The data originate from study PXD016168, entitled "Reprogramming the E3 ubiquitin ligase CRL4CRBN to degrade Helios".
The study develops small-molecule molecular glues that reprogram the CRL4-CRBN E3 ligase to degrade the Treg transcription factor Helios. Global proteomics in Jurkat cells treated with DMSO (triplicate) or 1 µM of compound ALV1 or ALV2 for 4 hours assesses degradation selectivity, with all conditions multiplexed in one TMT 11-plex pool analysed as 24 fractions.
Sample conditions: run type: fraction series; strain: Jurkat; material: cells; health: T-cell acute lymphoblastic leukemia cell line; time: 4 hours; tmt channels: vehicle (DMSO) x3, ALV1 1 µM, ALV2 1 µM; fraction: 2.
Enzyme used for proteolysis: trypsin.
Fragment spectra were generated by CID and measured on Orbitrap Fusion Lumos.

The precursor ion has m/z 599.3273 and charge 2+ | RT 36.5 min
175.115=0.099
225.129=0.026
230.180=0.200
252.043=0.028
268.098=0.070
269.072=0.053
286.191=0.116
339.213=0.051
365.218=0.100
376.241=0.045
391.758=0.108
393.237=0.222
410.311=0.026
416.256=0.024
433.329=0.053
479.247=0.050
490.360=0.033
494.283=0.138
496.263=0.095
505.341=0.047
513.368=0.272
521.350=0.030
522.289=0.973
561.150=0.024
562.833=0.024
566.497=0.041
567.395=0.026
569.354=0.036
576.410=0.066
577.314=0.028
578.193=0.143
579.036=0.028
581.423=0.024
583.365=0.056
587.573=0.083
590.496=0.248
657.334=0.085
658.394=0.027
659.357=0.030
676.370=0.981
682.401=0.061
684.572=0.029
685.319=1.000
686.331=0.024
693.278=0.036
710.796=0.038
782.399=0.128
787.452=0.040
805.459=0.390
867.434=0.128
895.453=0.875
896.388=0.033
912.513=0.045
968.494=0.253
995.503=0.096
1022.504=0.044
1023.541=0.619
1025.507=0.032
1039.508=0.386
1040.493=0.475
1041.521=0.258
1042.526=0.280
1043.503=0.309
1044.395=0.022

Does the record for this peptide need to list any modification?
Yes. Modification(s): a TMT 6/10/11-plex tag on the N-terminus.

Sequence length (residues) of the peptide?
7 residues long.

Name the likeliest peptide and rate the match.
(+229.16)-YEYPIQR [98%]

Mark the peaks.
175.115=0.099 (y1)
225.129=0.026 (none)
230.180=0.200 (none)
252.043=0.028 (none)
268.098=0.070 (none)
269.072=0.053 (none)
286.191=0.116 (none)
339.213=0.051 (none)
365.218=0.100 (none)
376.241=0.045 (none)
391.758=0.108 (none)
393.237=0.222 (b1)
410.311=0.026 (none)
416.256=0.024 (y3)
433.329=0.053 (none)
479.247=0.050 (none)
490.360=0.033 (none)
494.283=0.138 (a2)
496.263=0.095 (y4-17)
505.341=0.047 (none)
513.368=0.272 (none)
521.350=0.030 (none)
522.289=0.973 (b2)
561.150=0.024 (none)
562.833=0.024 (none)
566.497=0.041 (none)
567.395=0.026 (none)
569.354=0.036 (none)
576.410=0.066 (none)
577.314=0.028 (none)
578.193=0.143 (none)
579.036=0.028 (none)
581.423=0.024 (none)
583.365=0.056 (none)
587.573=0.083 (none)
590.496=0.248 (none)
657.334=0.085 (a3)
658.394=0.027 (none)
659.357=0.030 (y5-17)
676.370=0.981 (y5)
682.401=0.061 (none)
684.572=0.029 (none)
685.319=1.000 (b3)
686.331=0.024 (b3 M+1)
693.278=0.036 (none)
710.796=0.038 (none)
782.399=0.128 (b4)
787.452=0.040 (none)
805.459=0.390 (none)
867.434=0.128 (none)
895.453=0.875 (b5)
896.388=0.033 (none)
912.513=0.045 (none)
968.494=0.253 (none)
995.503=0.096 (none)
1022.504=0.044 (none)
1023.541=0.619 (b6)
1025.507=0.032 (none)
1039.508=0.386 (none)
1040.493=0.475 (none)
1041.521=0.258 (none)
1042.526=0.280 (none)
1043.503=0.309 (none)
1044.395=0.022 (none)

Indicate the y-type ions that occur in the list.
y1, y3 and y5.

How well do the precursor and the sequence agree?
Error +0.7 ppm vs. calculated m/z 599.3269.

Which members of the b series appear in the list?
b1, b2, b3, b4, b5 and b6.